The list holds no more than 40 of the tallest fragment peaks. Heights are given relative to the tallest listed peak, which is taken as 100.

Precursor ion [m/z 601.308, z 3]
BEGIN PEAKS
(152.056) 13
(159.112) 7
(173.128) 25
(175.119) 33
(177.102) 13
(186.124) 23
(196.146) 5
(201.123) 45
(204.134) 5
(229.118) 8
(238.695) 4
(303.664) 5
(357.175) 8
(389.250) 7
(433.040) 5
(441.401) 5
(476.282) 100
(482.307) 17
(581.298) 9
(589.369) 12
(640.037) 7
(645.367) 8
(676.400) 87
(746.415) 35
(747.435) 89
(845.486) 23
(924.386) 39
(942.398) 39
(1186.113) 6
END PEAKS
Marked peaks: 175.119 -> y(1) +R, 389.250 -> y(3) +TL, 476.282 -> y(4) +S, 589.369 -> y(5) +L, 676.400 -> y(6) +S, 747.435 -> y(7) +A, 942.398 -> b(8), 186.124 -> y(3)-18^2+, 924.386 -> b(8)-18, 173.128 -> internal SL-28, 201.123 -> internal SL
Rank 1: ITQHEMDSLASLSTLR
ID confidence: 90%
Modified residues: none; Chemical formula: C75H128N22O27S; Explained intensity: 73%; Measured neutral mass: 1800.902 Da

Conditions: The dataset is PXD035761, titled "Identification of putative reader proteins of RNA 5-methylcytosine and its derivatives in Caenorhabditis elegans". The sample was prepared from Caenorhabditis elegans. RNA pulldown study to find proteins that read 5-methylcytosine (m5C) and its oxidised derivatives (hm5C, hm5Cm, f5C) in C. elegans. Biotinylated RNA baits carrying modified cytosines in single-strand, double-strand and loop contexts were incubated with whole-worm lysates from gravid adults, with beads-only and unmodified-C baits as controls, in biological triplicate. The sample was digested using trypsin. MS/MS acquired on Q Exactive. Fragment m/z values are singly charged equivalents where a charge could be assigned, and as recorded otherwise.